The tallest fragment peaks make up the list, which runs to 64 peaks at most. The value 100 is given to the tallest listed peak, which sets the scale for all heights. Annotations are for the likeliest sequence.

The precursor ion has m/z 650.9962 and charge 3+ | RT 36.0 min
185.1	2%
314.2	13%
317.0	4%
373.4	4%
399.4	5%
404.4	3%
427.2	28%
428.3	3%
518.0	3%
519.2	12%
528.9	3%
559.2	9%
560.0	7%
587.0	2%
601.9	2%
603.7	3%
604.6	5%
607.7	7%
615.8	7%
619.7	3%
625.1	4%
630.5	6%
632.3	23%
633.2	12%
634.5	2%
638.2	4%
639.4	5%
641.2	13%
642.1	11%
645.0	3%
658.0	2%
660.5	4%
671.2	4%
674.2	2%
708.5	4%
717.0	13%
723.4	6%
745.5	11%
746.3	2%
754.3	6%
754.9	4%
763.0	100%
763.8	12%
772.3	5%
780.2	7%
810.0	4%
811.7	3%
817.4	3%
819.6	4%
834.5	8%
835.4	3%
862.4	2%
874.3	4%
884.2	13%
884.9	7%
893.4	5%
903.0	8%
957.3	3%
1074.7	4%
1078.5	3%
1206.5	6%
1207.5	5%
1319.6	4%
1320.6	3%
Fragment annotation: 185.1 [b2] | 314.2 [b3] | 427.2 [b4] | 428.3 [b4 isotope] | 519.2 [y5] | 559.2 [y10(2+)] | 632.3 [y6] | 633.2 [y6 isotope] | 641.2 [y11(2+)] | 660.5 [b11(2+)] | 717.0 [b12(2+)] | 745.5 [y7] | 746.3 [y7 isotope] | 763.0 [y13(2+)] | 819.6 [y14(2+)] | 834.5 [b7] | 835.4 [b7 isotope] | 884.2 [y15(2+)] | 903.0 [b16(2+)] | 1206.5 [b10] | 1207.5 [b10 isotope] | 1319.6 [b11] | 1320.6 [b11 isotope]
Peptide call: ALEIPFYDQELIDEGAK (prob. 99%)
Chemical formula: C89H135N19O30
Calculated mass: 1949.9622 Da
Intensity explained: 62%
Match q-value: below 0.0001
Residues whose order the peaks leave open: A1-L2, P5-F6, D8-E10, D13-A16

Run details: The sample was obtained from Eubacterium limosum. Sample details: strain: ATCC 8486; genome: CP019962.1; material: cells; treatment: gamma-butyrobetaine as growth substrate; dose: 50 mM; medium: defined anaerobic low salt medium. Digestion enzyme: trypsin. Instrument used: Orbitrap Fusion. The fragment scans are low resolution (about ±0.5 m/z).